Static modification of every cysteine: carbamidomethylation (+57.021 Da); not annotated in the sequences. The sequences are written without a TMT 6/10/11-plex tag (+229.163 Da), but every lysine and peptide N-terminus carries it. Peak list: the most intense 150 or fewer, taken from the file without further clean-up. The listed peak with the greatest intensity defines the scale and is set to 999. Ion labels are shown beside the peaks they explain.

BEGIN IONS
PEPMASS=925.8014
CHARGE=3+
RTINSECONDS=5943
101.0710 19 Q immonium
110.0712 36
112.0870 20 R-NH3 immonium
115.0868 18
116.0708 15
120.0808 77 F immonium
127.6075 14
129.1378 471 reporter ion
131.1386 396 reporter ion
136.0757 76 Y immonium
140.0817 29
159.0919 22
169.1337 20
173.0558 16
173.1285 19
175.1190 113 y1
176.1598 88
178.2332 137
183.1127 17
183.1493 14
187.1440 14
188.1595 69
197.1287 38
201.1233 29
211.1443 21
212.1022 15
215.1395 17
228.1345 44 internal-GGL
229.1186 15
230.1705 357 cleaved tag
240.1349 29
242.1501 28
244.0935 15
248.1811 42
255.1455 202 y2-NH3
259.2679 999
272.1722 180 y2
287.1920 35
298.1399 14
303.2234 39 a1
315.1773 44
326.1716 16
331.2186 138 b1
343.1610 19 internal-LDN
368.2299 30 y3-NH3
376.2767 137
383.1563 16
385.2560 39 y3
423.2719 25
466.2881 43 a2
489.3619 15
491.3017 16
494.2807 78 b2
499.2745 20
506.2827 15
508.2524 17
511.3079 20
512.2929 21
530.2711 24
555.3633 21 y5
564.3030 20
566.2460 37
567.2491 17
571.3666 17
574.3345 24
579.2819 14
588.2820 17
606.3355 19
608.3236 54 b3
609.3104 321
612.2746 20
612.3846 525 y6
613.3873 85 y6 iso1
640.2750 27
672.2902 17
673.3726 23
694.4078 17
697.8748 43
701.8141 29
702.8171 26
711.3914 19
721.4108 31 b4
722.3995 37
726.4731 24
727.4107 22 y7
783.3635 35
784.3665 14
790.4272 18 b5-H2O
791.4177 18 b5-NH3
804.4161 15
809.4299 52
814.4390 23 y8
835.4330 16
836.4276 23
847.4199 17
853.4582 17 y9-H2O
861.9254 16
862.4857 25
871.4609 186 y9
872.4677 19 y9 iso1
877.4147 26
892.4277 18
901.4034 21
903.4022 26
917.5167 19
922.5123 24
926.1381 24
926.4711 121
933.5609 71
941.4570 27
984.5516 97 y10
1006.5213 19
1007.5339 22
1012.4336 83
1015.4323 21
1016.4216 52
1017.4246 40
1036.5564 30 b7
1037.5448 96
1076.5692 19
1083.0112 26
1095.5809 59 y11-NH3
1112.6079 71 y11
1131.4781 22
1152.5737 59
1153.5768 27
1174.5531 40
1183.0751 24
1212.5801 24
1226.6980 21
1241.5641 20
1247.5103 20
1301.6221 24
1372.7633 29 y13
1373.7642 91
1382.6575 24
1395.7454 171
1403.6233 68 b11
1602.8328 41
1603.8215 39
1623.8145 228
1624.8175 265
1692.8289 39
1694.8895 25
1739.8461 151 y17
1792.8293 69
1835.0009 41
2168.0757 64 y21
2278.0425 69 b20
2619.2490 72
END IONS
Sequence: TYNLSLDNGGDFIQIGSDGGLLPR + an aluminium ion in place of three protons (+23.958 Da) (site open)
Assignment confidence: 90%
Protein: Laccase (cotA, P07788); Position in protein: 262-285; Neutral mass: 2774.382 Da

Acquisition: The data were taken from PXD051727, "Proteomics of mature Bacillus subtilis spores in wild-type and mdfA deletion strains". Organism of origin: Bacillus subtilis PY79. Conditions of this sample: strain: PY79; material: mature spores; extract: high pH reversed-phase peptide fraction; fraction: 3. The proteins underwent trypsin digestion. Acquisition instrument: Orbitrap Fusion.